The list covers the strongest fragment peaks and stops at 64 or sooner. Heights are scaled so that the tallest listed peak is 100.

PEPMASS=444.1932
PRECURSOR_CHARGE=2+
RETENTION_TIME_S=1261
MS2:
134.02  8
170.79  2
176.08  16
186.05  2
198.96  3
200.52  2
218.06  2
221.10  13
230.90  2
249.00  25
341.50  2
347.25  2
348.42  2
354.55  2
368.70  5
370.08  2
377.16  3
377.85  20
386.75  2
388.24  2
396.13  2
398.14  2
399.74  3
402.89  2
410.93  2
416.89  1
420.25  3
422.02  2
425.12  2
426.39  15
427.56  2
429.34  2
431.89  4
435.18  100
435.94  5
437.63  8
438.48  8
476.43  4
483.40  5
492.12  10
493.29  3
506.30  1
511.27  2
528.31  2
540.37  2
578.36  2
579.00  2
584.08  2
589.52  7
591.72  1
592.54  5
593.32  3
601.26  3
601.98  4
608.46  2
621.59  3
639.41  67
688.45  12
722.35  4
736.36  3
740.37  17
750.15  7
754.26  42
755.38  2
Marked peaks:
134.02  y1
396.13  y3
740.37  y6
377.16  b3
492.12  b4
754.26  b6
377.85  b6++
722.35  y6-H2O
736.36  b6-H2O
221.10  a2
249.00  y2 or b2
639.41  y5 or b5
435.18  prec-H2O++
493.29  b4 isotope
755.38  b6 isotope
Sequences that fit:
* FTKDFDD | 99%
Mods: none
Elemental formula: C40H54N8O15
Calculated monoisotopic mass: 886.3709 Da
Precursor error: +1.1 ppm
Share of listed intensity explained: 65%
Bonds covered: 4 of 6
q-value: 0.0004
Source protein: Stress-responsive transcriptional regulator PspC (CPZ25_002870, A0A4P9C4Q0)
Measured neutral mass: 886.372 Da
Residues the ladder does not order: T2-K3, F5-D6

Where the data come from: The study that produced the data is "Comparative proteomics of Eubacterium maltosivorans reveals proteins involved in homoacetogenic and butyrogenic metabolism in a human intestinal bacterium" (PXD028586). Organism(s): Eubacterium maltosivorans. Proteolysis was carried out with trypsin. Instrument: LTQ Orbitrap; fragmentation: CID. Fragment m/z values are accurate only to about 0.5.